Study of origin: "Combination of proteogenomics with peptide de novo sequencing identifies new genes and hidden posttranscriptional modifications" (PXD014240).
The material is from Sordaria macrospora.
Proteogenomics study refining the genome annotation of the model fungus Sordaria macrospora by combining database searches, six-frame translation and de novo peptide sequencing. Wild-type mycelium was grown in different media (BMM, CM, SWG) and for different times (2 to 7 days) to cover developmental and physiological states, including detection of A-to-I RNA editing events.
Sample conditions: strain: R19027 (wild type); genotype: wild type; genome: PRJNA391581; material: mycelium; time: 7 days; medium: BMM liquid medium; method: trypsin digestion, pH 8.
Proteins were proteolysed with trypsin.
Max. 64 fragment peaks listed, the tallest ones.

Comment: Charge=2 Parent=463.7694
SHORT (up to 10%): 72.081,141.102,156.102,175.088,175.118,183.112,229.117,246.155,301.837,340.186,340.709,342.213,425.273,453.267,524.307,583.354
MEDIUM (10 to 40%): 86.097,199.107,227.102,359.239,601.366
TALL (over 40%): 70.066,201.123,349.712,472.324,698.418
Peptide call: DLPELLAR
Reliability: 0.99
Mods: none
Monoisotopic mass: 925.5233 Da
Precursor mass error: +1.0 ppm
Cleavages seen: 6 of 7
Species: Sordaria macrospora
Assignments: 175.118 y1 | 246.155 y2 | 359.239 y3 | 472.324 y4 | 601.366 y5 | 698.418 y6 | 349.712 y6²⁺ | 229.117 b2 | 342.213 y3-NH3 | 583.354 y5-H2O | 340.709 y6-H2O²⁺ | 201.123 a2 | 199.107 PE-CO internal | 227.102 PE internal | 340.186 LPE internal | 453.267 LPEL internal | 524.307 PELLA internal | 70.066 immonium P | 86.097 immonium L/I